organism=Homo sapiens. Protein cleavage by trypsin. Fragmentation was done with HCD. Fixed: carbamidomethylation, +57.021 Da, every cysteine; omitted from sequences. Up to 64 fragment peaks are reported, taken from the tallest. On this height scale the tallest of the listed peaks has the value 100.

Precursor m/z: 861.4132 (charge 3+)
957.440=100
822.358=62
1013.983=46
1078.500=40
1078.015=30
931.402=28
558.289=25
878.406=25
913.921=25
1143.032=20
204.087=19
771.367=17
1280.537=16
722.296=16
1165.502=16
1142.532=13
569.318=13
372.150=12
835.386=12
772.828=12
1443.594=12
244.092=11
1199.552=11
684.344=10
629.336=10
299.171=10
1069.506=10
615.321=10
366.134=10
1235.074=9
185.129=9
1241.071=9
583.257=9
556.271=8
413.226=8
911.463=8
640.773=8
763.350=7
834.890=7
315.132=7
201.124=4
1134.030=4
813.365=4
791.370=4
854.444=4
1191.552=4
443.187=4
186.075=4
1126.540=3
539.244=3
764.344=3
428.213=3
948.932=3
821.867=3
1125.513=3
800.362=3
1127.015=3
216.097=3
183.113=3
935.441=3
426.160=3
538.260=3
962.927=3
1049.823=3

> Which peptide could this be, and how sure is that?
IANEQISASSTYSDGRWTPQQSR
Assignment confidence: firm, 99%

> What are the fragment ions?
y5+ = 615.32; y9++ = 558.29; y13++ = 791.37; y14++ +S = 834.89; y15++ +S = 878.41; y16++ +A = 913.92; y17++ +S = 957.44; y18++ +I = 1013.98; y19++ +Q = 1078.02; y20++ +E = 1142.53; y21++ +N = 1199.55; y22++ +A = 1235.07; b2+ +IA = 185.13; b3+ +N = 299.17; b4+ +E = 428.21; b5+ +Q = 556.27; y17-NH3++ = 948.93; y19-NH3++ = 1069.51; b5-H2O+ = 538.26; b5-NH3+ = 539.24; int IS-H2O = 183.11; int IS = 201.12; int QS = 216.10; int NE = 244.09; int ANE = 315.13; int NEQ = 372.15; int ANEQ = 443.19; y14++ iso1 = 835.39; y20++ iso1 = 1143.03

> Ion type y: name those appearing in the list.
y5, y9, y13, y14, y15, y16, y17, y18, y19, y20, y21 and y22.

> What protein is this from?
Neuropilin-2 (NRP2, O60462), residues 288 to 310.

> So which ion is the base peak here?
At m/z 957.440 the ion is y17++, which denotes the last 17 residues (SASSTYSDGRWTPQQSR), charge 2+.

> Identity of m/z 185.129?
m/z 185.129 is assigned as b2+, that is, the first 2 residues (IA), charge 1+.